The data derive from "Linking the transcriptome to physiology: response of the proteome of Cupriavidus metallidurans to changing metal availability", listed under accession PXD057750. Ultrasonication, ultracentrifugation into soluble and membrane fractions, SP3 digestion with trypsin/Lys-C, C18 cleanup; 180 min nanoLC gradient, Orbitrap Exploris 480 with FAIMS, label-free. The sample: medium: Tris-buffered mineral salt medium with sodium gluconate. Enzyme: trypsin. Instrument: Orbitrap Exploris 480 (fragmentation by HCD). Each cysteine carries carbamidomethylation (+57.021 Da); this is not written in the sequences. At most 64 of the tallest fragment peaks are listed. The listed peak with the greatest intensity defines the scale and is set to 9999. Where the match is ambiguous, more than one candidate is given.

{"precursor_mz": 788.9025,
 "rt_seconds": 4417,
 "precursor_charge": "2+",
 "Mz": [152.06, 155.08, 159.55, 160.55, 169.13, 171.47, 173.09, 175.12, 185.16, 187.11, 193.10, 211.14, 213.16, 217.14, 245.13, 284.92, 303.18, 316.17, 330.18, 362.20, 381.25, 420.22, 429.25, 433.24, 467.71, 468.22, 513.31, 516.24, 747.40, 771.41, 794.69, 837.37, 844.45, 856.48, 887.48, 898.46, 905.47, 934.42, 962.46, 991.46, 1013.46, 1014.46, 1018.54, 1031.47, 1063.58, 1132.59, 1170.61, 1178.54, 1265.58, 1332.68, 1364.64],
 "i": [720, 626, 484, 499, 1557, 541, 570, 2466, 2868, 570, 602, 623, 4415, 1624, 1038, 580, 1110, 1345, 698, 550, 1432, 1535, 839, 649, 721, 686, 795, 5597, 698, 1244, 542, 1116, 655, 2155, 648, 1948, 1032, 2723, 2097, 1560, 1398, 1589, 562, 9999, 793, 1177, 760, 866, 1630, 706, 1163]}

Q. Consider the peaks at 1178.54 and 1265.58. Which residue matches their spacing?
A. Measured gap 87.04 versus residue mass 87.03: a match to serine (S).

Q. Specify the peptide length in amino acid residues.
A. Its length is 16 residues.

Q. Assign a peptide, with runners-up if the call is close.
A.
  IVVSFPPGTGSDSSAR (secure)

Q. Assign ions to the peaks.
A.
int(PG): 155.08
y1: 175.12
a2: 185.16
int(VS): 187.11
b2: 213.16
int(FP): 245.13
y3-17: 316.17
b4-18: 381.25
y4: 420.22
int(VVSF): 433.24
y10^2: 467.71
y11^2: 516.24
y9: 837.37
y10: 934.42
y11-18: 1013.46
y11-17: 1014.46
y11: 1031.47
y12: 1178.54
y13: 1265.58
y14: 1364.64

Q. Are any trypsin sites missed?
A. No site was missed.

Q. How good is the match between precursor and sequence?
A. By calculation the m/z is 788.9019, which means an error of +0.7 ppm.